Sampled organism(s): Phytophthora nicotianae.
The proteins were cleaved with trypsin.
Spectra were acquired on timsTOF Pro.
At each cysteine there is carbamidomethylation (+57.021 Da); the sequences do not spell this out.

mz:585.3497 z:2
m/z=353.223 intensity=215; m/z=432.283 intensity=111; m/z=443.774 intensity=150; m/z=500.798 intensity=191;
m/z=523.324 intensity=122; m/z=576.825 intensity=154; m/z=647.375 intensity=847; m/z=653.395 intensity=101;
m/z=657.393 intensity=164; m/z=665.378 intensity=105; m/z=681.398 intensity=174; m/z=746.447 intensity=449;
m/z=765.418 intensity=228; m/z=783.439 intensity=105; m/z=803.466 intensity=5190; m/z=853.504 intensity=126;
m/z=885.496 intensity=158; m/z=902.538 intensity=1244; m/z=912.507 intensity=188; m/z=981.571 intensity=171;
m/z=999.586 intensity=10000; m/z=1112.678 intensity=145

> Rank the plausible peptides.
{"GIPVGVTNLTAK": "high"}

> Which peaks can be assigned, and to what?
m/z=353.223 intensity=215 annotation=internal PVGV; m/z=432.283 intensity=111 annotation=y4; m/z=443.774 intensity=150 annotation=none; m/z=500.798 intensity=191 annotation=none;
m/z=523.324 intensity=122 annotation=b6; m/z=576.825 intensity=154 annotation=none; m/z=647.375 intensity=847 annotation=y6; m/z=653.395 intensity=101 annotation=none;
m/z=657.393 intensity=164 annotation=none; m/z=665.378 intensity=105 annotation=none; m/z=681.398 intensity=174 annotation=none; m/z=746.447 intensity=449 annotation=y7;
m/z=765.418 intensity=228 annotation=none; m/z=783.439 intensity=105 annotation=none; m/z=803.466 intensity=5190 annotation=y8; m/z=853.504 intensity=126 annotation=none;
m/z=885.496 intensity=158 annotation=y9-NH3; m/z=902.538 intensity=1244 annotation=y9; m/z=912.507 intensity=188 annotation=none; m/z=981.571 intensity=171 annotation=y10-H2O;
m/z=999.586 intensity=10000 annotation=y10; m/z=1112.678 intensity=145 annotation=y11

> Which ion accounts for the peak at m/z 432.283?
m/z 432.283 is assigned as y4, that is, the last 4 residues (LTAK), charge 1+.